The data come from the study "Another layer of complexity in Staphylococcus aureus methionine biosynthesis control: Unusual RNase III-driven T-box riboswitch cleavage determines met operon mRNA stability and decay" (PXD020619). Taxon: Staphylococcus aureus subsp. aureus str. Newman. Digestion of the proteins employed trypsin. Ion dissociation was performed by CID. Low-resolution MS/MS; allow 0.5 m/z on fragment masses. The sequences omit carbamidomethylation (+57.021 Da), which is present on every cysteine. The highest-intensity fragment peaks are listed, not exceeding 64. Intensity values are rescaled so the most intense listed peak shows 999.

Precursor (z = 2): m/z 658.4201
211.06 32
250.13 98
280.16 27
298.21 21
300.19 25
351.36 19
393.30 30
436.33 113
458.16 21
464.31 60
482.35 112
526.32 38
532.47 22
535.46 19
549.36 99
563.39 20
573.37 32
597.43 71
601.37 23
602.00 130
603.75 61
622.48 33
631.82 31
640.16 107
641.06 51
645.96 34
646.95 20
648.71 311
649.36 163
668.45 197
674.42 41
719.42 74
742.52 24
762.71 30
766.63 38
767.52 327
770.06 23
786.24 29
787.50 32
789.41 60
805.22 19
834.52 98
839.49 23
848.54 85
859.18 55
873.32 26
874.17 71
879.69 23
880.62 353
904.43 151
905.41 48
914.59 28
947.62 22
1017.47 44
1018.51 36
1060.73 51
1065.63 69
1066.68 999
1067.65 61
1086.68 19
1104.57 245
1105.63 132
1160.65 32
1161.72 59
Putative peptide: LK(+8)WLVADLLTK(+8) (very strong, 99%)
Mods: a heavy SILAC label on K2 and a heavy SILAC label on K11; Calculated mass: 1314.8246 Da; Precursor mass error: +0.8 ppm; Matched intensity: 57%; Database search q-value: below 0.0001; Source protein: Protein/nucleic acid deglycase HchA (hchA, A6QEK3); Position in protein: 235-245; Taxon: Staphylococcus aureus
What each peak is: 250.13 = b2, 351.36 = y3-H2O, 436.33 = b3, 464.31 = y4-H2O, 482.35 = y4, 532.47 = b4-NH3, 549.36 = b4, 597.43 = y5, 602.00 = y10 2+, 649.36 = prec-H2O 2+, 668.45 = y6, 719.42 = b6, 767.52 = y7, 834.52 = b7, 880.62 = y8, 947.62 = b8, 1060.73 = b9, 1066.68 = y9, 1067.65 = y9 isotope, 1161.72 = b10